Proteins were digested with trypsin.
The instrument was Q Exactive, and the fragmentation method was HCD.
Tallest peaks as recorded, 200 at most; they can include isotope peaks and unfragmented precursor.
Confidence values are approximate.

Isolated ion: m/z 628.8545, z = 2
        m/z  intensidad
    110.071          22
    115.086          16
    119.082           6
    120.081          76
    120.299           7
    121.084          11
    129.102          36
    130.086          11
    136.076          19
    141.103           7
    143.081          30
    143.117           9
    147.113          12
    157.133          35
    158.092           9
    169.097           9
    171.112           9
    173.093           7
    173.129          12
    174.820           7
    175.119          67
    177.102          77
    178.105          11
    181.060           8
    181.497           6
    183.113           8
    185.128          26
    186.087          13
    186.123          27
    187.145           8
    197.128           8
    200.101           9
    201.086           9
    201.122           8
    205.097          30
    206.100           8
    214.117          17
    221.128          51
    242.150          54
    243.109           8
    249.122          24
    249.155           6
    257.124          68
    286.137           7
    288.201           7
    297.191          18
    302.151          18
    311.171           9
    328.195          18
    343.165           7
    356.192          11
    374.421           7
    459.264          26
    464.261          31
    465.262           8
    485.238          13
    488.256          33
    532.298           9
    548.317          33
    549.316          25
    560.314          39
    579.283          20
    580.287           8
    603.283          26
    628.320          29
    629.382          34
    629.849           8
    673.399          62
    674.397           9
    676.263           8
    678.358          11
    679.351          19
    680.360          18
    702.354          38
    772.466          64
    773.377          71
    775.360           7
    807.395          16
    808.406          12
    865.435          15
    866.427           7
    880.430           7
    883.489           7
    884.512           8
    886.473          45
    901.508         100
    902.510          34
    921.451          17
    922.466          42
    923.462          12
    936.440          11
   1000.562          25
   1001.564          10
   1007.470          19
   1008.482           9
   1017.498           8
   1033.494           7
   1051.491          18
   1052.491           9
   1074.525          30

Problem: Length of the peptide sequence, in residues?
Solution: Residues: 12.

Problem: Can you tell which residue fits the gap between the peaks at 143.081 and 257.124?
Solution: The distance between the peaks is 114.043, which fits the residue mass of asparagine (N), 114.043.

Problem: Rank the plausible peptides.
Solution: AANVEVLTGINR (very high, 99%)

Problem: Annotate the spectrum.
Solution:
m/z 175.119: y1
m/z 459.264: y4
m/z 560.314: y5
m/z 673.399: y6
m/z 772.466: y7
m/z 901.508: y8
m/z 143.081: b2
m/z 257.124: b3
m/z 356.192: b4
m/z 485.238: b5
m/z 158.092: y1-NH3
m/z 328.195: y6-H2O++
m/z 115.086: a2
m/z 674.397: y6 isotope
m/z 902.510: y8 isotope

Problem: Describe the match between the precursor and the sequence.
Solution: The calculated value is m/z 628.8515, and the resulting error is +4.8 ppm.

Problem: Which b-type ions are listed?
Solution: b2, b3, b4 and b5.

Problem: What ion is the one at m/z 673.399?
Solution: m/z 673.399 is labelled y6, which refers to the last 6 residues (LTGINR), charge 1+.

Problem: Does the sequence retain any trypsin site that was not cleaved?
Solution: It has none.